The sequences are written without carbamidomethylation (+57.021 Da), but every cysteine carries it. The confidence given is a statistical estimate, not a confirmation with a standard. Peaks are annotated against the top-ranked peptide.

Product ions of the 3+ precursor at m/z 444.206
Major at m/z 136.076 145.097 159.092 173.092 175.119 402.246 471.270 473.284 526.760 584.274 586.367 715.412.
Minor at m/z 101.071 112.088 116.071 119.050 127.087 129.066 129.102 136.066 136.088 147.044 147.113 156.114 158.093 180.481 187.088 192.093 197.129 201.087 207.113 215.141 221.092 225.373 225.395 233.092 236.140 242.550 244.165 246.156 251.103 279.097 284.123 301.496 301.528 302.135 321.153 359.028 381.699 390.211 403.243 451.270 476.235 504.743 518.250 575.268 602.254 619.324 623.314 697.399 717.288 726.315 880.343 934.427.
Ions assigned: [(175.119, "y(1) +R"), (451.270, "y(3) +YL"), (623.314, "y(5) +GD"), (390.211, "y(6)++ +R"), (476.235, "y(8)++ +GD"), (526.760, "y(9)++ +T"), (584.274, "y(10)++ +D"), (279.097, "b(2) +YD"), (880.343, "b(8)"), (158.093, "y(1)-NH3"), (381.699, "y(6)-NH3++"), (518.250, "y(9)-NH3++"), (575.268, "y(10)-H2O++"), (251.103, "a(2)"), (112.088, "immonium R-NH3"), (136.076, "immonium Y")]
Peptide matches:
1) YDTGDRGDYLR | very high, 99%
Backbone bonds with an ion: 7 of 10
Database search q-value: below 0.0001
Residues whose order the peaks leave open: G4-D5, G7-D8, Y9-L10

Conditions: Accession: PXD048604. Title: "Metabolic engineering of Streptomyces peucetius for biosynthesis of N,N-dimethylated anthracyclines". Sample: Streptomyces peucetius subsp. caesius. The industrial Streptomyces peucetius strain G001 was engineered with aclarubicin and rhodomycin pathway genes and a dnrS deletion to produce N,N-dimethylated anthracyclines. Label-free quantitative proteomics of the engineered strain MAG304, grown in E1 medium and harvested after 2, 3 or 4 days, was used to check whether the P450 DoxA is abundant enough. Proteins were digested with trypsin. Which instrument and fragmentation? Q Exactive HF and HCD.